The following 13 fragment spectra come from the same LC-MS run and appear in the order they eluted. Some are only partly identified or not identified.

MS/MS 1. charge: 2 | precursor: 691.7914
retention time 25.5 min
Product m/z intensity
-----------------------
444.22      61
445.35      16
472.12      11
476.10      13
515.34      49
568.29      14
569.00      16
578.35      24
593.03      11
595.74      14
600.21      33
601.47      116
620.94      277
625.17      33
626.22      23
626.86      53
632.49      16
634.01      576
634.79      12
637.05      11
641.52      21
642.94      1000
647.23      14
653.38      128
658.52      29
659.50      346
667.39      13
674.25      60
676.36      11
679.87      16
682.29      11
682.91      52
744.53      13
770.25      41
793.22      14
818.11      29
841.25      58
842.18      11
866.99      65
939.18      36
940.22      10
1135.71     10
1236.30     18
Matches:
* SC(cam)SHQTS(ph)APSLK (prob. 85%)
* SC(cam)SHQT(ph)SAPSLK (prob. 10%)
The doubt is over which residue is modified.
PTMs: carbamidomethylation on C2 and phosphorylation on S7 | Share of listed intensity explained: 38% | Bonds covered: 3 of 11 | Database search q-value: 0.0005 | Neutral mass: 1381.568 Da | Residues whose order the peaks leave open: S1-Q5, T6-S7, P9-K12
Assignments, taking the likeliest candidate: 515.34 = y5, 600.21 = b5, 642.94 = precursor-H3PO4^2, 682.91 = precursor-H2O^2, 770.25 = b7-H3PO4, 841.25 = b8-H3PO4, 842.18 = b8-H3PO4 M+1, 939.18 = b8, 940.22 = b8 M+1

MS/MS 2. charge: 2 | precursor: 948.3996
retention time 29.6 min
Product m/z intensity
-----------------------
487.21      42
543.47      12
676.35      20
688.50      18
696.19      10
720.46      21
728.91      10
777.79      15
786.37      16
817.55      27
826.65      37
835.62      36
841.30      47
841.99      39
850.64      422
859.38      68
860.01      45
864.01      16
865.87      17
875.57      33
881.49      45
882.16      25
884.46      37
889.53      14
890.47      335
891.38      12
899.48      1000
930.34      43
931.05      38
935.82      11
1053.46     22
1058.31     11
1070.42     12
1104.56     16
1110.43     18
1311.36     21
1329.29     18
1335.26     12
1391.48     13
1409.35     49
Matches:
* WGSRPS(ph)SS(ph)KSDTALEK (prob. 25%)
* WGSRPS(ph)SSKS(ph)DTALEK (prob. 25%)
* WGSRPSS(ph)SKS(ph)DTALEK (prob. 10%)
* WGSRPSS(ph)S(ph)KSDTALEK (prob. 10%)
The doubt is over which residue is modified.
Neutral mass: 1894.785 Da
Assignments, taking the likeliest candidate: 487.21 = b4, 676.35 = y6, 875.57 = b15^2, 899.48 = precursor-H3PO4^2

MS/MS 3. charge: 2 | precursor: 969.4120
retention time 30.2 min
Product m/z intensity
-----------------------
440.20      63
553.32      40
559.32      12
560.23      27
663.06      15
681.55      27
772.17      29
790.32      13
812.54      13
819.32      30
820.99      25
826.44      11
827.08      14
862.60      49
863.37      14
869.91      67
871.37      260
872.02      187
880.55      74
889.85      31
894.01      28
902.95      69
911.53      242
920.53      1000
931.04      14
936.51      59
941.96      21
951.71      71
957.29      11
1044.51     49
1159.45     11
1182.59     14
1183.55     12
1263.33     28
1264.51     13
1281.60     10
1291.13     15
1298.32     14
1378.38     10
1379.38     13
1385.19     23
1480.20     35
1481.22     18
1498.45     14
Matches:
* AQSGTDS(ph)S(ph)PEHKIPAPR (prob. 55%)
* AQSGT(ph)DSS(ph)PEHKIPAPR (prob. 15%)
* AQS(ph)GTDSS(ph)PEHKIPAPR (prob. 15%)
The doubt is over which residue is modified.
Neutral mass: 1936.809 Da
Assignments, taking the likeliest candidate: 440.20 = y4, 553.32 = y5, 560.23 = b6, 681.55 = y6, 820.99 = y15-H3PO4^2, 869.91 = y15^2, 894.01 = b8, 920.53 = precursor-H3PO4^2, 1044.51 = y9, 1159.45 = b11-H3PO4, 1385.19 = b12

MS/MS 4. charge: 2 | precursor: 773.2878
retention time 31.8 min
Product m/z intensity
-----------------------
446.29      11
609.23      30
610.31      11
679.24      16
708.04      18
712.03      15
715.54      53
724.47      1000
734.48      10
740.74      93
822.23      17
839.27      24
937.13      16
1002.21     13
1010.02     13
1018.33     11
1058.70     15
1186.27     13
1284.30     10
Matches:
* RGYS(ph)YDDSMESR (prob. 85%)
PTMs: phosphorylation on S4 | Share of listed intensity explained: 74% | Bonds covered: 0 of 11 | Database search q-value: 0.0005 | Neutral mass: 1544.561 Da | Residues whose order the peaks leave open: R1-R12
Assignments: 446.29 = b4-H3PO4, 724.47 = precursor-H3PO4^2, 1186.27 = b10-H3PO4

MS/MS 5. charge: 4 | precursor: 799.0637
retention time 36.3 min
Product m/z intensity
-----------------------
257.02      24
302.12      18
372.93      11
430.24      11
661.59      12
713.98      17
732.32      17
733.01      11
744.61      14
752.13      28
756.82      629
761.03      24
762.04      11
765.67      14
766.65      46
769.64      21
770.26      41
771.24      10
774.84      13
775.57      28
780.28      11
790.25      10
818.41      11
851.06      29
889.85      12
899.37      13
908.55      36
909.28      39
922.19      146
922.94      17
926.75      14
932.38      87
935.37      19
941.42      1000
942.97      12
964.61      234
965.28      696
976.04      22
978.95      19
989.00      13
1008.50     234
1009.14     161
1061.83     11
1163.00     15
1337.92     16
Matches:
* GLMAGGRPEGQYS(ph)EDEDTDT(ph)EEYREAK (prob. 30%)
* GLMAGGRPEGQYS(ph)EDEDT(ph)DTEEYREAK (prob. 25%)
* GLMAGGRPEGQYS(ph)EDEDTDTEEY(ph)REAK (prob. 15%)
* GLMAGGRPEGQYSEDEDT(ph)DT(ph)EEYREAK (prob. 10%)
The doubt is over which residue is modified.
Neutral mass: 3192.226 Da
Assignments, taking the likeliest candidate: 756.82 = y17^3, 775.57 = y18^3, 851.06 = y20^3, 909.28 = b10-NH3, 922.19 = y22^3, 932.38 = y24-H3PO4^3, 941.42 = y23^3, 964.61 = y24^3, 976.04 = y25-H3PO4^3, 1008.50 = y25^3

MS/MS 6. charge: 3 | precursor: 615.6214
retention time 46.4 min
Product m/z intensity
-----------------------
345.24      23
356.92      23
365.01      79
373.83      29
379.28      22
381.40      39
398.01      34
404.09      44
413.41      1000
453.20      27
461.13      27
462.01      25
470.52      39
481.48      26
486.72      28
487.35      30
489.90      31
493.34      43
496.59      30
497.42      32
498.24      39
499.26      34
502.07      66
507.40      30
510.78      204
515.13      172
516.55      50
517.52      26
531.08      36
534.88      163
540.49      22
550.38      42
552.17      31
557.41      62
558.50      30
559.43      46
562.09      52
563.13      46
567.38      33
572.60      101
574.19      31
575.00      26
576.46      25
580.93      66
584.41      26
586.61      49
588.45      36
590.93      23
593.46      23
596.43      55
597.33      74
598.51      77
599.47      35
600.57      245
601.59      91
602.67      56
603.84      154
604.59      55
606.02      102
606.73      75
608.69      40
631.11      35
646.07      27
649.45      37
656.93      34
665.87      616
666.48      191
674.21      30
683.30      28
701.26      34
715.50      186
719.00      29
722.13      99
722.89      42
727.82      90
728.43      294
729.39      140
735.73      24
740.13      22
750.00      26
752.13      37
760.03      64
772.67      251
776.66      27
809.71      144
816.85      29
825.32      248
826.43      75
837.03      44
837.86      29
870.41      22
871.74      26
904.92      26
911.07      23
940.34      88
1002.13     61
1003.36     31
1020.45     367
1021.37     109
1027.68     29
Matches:
* DGENVMMKDPPDLLDR (prob. 99%)
PTMs: none | Share of listed intensity explained: 53% | Bonds covered: 9 of 15 | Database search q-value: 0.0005 | Neutral mass: 1843.842 Da | Residues whose order the peaks leave open: D1-E3, P11-L13, L14-R16
Assignments: 413.41 = y7^2, 510.78 = b9^2, 515.13 = b5, 534.88 = y9^2, 600.57 = y10^2, 665.87 = y11^2, 715.50 = y12^2, 722.13 = b13^2, 728.43 = y6, 729.39 = y6 M+1, 772.67 = y13^2, 825.32 = y7, 826.43 = y7 M+1, 940.34 = y8, 1020.45 = b9, 1021.37 = b9 M+1

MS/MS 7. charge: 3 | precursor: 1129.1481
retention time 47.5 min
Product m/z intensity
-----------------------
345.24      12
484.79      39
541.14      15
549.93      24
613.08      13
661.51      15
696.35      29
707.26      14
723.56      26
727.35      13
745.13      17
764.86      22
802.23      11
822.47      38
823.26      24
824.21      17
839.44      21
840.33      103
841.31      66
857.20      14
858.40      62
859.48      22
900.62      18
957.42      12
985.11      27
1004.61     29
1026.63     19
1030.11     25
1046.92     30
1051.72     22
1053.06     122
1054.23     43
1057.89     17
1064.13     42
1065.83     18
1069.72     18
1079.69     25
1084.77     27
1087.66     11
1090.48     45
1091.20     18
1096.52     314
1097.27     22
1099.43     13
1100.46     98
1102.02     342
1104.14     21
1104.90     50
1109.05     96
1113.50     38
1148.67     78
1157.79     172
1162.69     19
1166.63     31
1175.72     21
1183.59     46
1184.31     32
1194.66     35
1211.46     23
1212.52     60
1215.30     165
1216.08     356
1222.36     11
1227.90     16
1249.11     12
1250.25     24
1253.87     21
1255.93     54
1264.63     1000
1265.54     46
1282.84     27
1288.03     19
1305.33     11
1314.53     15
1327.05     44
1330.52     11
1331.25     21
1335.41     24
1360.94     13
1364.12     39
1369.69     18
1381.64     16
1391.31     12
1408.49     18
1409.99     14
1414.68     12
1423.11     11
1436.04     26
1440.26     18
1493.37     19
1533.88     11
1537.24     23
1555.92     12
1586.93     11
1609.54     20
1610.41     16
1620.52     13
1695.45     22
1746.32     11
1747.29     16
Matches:
* TIGENDEVPVEPES(ph)DS(ph)GDEEEEGPIVLGRK (prob. 99%)
PTMs: phosphorylation on S14 and phosphorylation on S16 | Share of listed intensity explained: 55% | Bonds covered: 5 of 29 | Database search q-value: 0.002 | Neutral mass: 3384.422 Da | Residues whose order the peaks leave open: T1-N5, D6-V8, V10-E11, P12-E21, E22-K30
Assignments: 484.79 = y9^2, 822.47 = y8-NH3, 840.33 = b8-H2O, 858.40 = b8, 859.48 = b8 M+1, 1004.61 = y18-H3PO4^2, 1053.06 = y19-H3PO4^2, 1079.69 = y10-H2O, 1096.52 = precursor-H3PO4^3, 1102.02 = y19^2, 1157.79 = y20-H2O^2 or y20-NH3^2, 1183.59 = b11, 1216.08 = y21^2, 1264.63 = y22^2, 1436.04 = y25^2, 1537.24 = y28-H3PO4^2

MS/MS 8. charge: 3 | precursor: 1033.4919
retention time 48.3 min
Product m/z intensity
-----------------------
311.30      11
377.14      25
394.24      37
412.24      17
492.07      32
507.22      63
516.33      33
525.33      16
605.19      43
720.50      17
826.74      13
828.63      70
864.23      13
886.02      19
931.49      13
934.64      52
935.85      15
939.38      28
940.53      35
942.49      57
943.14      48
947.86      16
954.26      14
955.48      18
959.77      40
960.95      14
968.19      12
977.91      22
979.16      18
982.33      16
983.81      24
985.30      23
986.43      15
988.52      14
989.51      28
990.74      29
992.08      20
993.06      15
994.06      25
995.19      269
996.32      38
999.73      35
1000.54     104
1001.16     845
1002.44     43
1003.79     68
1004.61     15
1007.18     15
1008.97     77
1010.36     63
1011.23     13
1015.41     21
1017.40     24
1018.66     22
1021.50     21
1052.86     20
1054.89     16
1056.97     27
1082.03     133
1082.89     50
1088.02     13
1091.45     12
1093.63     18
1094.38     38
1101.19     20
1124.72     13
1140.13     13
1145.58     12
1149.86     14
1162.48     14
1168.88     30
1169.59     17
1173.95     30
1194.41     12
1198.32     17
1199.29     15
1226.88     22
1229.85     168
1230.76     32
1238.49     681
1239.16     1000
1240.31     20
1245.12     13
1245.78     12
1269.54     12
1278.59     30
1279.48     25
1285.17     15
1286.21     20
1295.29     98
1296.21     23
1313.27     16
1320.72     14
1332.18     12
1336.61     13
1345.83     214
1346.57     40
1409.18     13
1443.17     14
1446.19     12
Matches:
* S(ph)LQTLPTDSSAFDTDTFC(cam)PPRPKPLAR (prob. 85%)
PTMs: phosphorylation on S1 and carbamidomethylation on C18 | Share of listed intensity explained: 46% | Bonds covered: 9 of 26 | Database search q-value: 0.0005 | Neutral mass: 3097.454 Da | Residues whose order the peaks leave open: S1-Q3, P6-D8, F12-D13, T14-C18, P20-R27
Assignments: 516.33 = y9^2, 605.19 = b5-H2O, 828.63 = y14^2, 934.64 = y8, 959.77 = y16^2, 995.19 = y17^2, 1001.16 = precursor-H3PO4^3, 1082.03 = y19^2, 1229.85 = y22-H2O^2, 1238.49 = y22^2, 1295.29 = y23^2, 1345.83 = y24^2

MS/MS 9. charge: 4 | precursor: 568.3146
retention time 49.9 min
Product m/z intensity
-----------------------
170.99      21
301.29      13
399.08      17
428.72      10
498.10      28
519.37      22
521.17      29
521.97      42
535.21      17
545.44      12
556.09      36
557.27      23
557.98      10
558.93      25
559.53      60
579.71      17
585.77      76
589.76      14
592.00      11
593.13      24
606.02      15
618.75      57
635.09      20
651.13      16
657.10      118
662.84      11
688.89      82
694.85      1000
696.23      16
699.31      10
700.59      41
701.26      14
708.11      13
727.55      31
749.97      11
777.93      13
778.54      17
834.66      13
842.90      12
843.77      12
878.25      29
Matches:
* AVLDVAETGTEAAAATGVIGGIRK (prob. 90%)
PTMs: none | Share of listed intensity explained: 60% | Bonds covered: 4 of 23 | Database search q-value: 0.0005 | Neutral mass: 2269.229 Da | Residues whose order the peaks leave open: A1-V2, L3-V5, A6-E11, A14-K24
Assignments: 170.99 = b2, 498.10 = b5, 521.97 = y11^2, 593.13 = y13^2, 657.10 = y14^2 or y21-H2O^3, 694.85 = y22-H2O^3

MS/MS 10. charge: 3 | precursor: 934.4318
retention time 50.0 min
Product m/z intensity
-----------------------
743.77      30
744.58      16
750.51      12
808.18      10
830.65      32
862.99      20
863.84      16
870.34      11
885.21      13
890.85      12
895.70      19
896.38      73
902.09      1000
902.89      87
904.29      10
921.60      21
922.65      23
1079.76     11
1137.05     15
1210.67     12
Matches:
* TLS(ph)FDTSKLNQPGSIVDEGEHSFGR (prob. 50%)
* T(ph)LSFDTSKLNQPGSIVDEGEHSFGR (prob. 35%)
The doubt is over which residue is modified.
Neutral mass: 2800.274 Da
Assignments, taking the likeliest candidate: 743.77 = y14^2, 830.65 = y23-H3PO4^3, 902.09 = precursor-H3PO4^3, 921.60 = y17^2

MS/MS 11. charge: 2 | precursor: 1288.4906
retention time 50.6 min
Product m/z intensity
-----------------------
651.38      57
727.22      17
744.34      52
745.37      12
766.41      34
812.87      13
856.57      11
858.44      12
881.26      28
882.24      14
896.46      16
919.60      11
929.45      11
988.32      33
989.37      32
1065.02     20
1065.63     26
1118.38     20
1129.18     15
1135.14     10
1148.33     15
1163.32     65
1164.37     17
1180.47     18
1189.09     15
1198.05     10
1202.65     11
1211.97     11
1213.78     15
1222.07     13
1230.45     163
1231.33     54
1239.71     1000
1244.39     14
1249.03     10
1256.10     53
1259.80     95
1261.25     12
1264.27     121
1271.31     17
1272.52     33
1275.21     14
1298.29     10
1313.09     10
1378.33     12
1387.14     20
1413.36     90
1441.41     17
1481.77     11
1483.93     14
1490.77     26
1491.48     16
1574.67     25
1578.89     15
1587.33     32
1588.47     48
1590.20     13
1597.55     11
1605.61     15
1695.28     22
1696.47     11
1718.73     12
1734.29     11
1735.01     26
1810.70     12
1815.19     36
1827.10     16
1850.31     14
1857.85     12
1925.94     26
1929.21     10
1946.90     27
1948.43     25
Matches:
* AKNWEDEDFYDS(ph)DDDTFLDR (prob. 99%)
PTMs: phosphorylation on S12 | Share of listed intensity explained: 55% | Bonds covered: 6 of 19 | Neutral mass: 2574.967 Da | Residues whose order the peaks leave open: A1-D6, E7-D8, F9-D11, S12-D13, T16-R20
Assignments: 651.38 = y5, 744.34 = b6, 745.37 = b6 M+1, 766.41 = y6, 881.26 = y7, 882.24 = y7 M+1, 988.32 = b8, 1118.38 = b9-NH3, 1163.32 = y9, 1164.37 = y9 M+1, 1180.47 = y10-H3PO4, 1239.71 = precursor-H3PO4^2, 1413.36 = b11, 1490.77 = y12-H3PO4, 1588.47 = y12, 1597.55 = b13-H3PO4, 1605.61 = y13-H3PO4, 1695.28 = b13, 1696.47 = b13 M+1

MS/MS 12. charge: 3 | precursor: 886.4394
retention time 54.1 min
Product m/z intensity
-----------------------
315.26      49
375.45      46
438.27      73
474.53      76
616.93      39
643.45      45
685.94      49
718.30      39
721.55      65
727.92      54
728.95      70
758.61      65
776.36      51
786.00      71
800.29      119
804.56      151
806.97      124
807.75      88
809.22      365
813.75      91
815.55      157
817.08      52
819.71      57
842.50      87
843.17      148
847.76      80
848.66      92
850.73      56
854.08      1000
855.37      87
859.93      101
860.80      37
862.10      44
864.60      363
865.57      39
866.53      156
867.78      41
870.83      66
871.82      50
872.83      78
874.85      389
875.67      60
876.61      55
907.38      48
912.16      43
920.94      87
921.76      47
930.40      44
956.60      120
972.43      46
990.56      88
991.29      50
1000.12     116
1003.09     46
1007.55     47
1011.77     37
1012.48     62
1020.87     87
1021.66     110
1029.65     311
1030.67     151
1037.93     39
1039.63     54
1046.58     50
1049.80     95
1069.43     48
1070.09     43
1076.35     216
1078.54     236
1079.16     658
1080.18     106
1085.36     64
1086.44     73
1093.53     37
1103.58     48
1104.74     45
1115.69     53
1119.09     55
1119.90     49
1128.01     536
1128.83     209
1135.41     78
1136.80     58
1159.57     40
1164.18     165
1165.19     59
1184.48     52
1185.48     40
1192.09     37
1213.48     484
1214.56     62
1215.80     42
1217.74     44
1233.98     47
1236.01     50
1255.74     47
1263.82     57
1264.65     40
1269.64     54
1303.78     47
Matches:
* MTGLVDEAIDTKS(ph)LLDASEEAIKK (prob. 70%)
* MTGLVDEAIDT(ph)KSLLDASEEAIKK (prob. 30%)
The doubt is over which residue is modified.
Neutral mass: 2656.296 Da
Assignments, taking the likeliest candidate: 728.95 = b14-H3PO4^2, 804.56 = y7, 806.97 = y14^2, 809.22 = y22^3, 815.55 = y15-H3PO4^2, 843.17 = b16-H3PO4^2 or y23^3, 854.08 = precursor-H3PO4^3, 864.60 = y15^2, 920.94 = y16^2, 930.40 = b9, 956.60 = y17^2, 990.56 = y9, 1020.87 = y18^2, 1029.65 = y19-H3PO4^2, 1078.54 = y19^2, 1103.58 = y10, 1128.01 = y20^2, 1164.18 = y22-H3PO4^2, 1192.09 = b22^2, 1213.48 = y22^2, 1263.82 = y23^2

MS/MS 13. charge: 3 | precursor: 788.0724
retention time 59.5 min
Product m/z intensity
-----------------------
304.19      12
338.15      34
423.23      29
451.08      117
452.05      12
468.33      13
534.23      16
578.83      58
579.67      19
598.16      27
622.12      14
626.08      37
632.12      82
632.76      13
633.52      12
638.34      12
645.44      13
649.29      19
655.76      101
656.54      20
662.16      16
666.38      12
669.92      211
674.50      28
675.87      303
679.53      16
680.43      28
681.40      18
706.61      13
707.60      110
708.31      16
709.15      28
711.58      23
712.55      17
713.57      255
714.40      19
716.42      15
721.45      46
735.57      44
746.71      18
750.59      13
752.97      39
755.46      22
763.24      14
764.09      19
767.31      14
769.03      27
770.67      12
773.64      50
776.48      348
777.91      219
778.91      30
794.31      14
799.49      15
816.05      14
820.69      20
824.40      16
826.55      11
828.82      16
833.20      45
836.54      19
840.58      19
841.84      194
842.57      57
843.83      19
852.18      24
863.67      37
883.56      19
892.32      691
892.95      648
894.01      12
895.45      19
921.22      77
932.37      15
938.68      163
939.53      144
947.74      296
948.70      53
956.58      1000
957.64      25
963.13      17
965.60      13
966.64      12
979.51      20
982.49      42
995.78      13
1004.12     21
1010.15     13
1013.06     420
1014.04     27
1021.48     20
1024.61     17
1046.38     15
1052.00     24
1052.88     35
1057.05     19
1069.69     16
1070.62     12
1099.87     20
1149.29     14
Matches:
* (pyro)-QLLLQTQLMDQLQHEEVQGK (prob. 99%)
PTMs: cyclisation to pyroglutamate on the N-terminus | Share of listed intensity explained: 57% | Bonds covered: 8 of 19 | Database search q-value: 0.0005 | Neutral mass: 2361.195 Da | Residues whose order the peaks leave open: Q1-L2, D10-K20
Assignments: 338.15 = b3, 451.08 = b4, 452.05 = b4 M+1, 632.12 = y16-H2O^3, 655.76 = y11^2, 669.92 = y17-H2O^3, 675.87 = y17^3, 680.43 = b6, 707.60 = y18-H2O^3, 713.57 = y18^3, 721.45 = y12^2, 777.91 = y13^2, 841.84 = y14^2, 892.32 = y15^2, 947.74 = y16-H2O^2, 956.58 = y16^2, 1013.06 = y17^2

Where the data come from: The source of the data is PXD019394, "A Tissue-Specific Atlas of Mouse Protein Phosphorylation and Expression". This sample is of Mus musculus origin. Part of a tissue atlas of mouse protein expression and phosphorylation across nine tissues. These runs hold brain protein expression profiled by GeLC-MS, with 12 gel slices, and testis phosphoproteome profiled by SCX fractionation and IMAC enrichment, with 12 fractions each injected twice. Sample details: run type: fraction series; material: testis; extract: phosphopeptides, SCX-IMAC enrichment; fraction: 10. Digestion: trypsin. Instrument = LTQ Orbitrap; fragmentation = CID. Fragment masses are of low resolution, good to about 0.5 m/z.